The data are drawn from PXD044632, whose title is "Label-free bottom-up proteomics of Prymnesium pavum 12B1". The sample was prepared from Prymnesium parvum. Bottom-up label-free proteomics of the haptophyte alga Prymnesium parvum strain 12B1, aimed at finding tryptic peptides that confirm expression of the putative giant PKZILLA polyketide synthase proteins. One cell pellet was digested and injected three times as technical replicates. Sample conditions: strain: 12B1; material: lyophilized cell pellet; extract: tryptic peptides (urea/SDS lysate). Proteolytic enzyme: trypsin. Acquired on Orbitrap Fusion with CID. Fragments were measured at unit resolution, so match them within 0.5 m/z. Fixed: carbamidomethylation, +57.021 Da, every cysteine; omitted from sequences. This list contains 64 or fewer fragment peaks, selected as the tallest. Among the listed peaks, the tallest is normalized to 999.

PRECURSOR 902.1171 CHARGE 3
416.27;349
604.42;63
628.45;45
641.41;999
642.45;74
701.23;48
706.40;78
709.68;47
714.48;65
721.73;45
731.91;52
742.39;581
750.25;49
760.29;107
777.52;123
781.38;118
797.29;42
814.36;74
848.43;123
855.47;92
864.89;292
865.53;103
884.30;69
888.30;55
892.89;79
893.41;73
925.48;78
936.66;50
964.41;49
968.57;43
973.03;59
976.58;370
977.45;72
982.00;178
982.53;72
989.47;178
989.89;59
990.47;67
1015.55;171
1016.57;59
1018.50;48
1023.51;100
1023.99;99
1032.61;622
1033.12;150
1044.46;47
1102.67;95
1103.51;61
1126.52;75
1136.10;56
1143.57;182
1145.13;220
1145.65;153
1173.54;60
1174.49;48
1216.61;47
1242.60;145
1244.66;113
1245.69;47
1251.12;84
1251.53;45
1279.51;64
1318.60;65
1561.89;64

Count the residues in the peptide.
It has 26 residues.

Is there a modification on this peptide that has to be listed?
No reportable modification.

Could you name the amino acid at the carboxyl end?
Residue: lysine (K).

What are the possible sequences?
ILHDAGVAAGAPQNFVQCITPQPDGK, confident

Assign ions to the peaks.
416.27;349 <y4>
604.42;63 <?>
628.45;45 <?>
641.41;999 <y6>
642.45;74 <y6 13C>
701.23;48 <?>
706.40;78 <b7>
709.68;47 <?>
714.48;65 <?>
721.73;45 <?>
731.91;52 <b15²⁺>
742.39;581 <y7>
750.25;49 <?>
760.29;107 <?>
777.52;123 <b8>
781.38;118 <b16²⁺>
797.29;42 <?>
814.36;74 <?>
848.43;123 <b9>
855.47;92 <y8>
864.89;292 <y15²⁺>
865.53;103 <?>
884.30;69 <?>
888.30;55 <?>
892.89;79 <?>
893.41;73 <?>
925.48;78 <b18²⁺>
936.66;50 <?>
964.41;49 <y18²⁺>
968.57;43 <?>
973.03;59 <b19-H2O²⁺>
976.58;370 <b11>
977.45;72 <b11 13C>
982.00;178 <b19²⁺>
982.53;72 <?>
989.47;178 <?>
989.89;59 <?>
990.47;67 <?>
1015.55;171 <y9>
1016.57;59 <y9 13C>
1018.50;48 <?>
1023.51;100 <b20-H2O²⁺>
1023.99;99 <?>
1032.61;622 <b20²⁺>
1033.12;150 <?>
1044.46;47 <?>
1102.67;95 <?>
1103.51;61 <?>
1126.52;75 <y10-NH3>
1136.10;56 <b22-H2O²⁺>
1143.57;182 <y10>
1145.13;220 <b22²⁺>
1145.65;153 <?>
1173.54;60 <?>
1174.49;48 <?>
1216.61;47 <?>
1242.60;145 <y11>
1244.66;113 <?>
1245.69;47 <?>
1251.12;84 <b24²⁺>
1251.53;45 <?>
1279.51;64 <?>
1318.60;65 <?>
1561.89;64 <b16>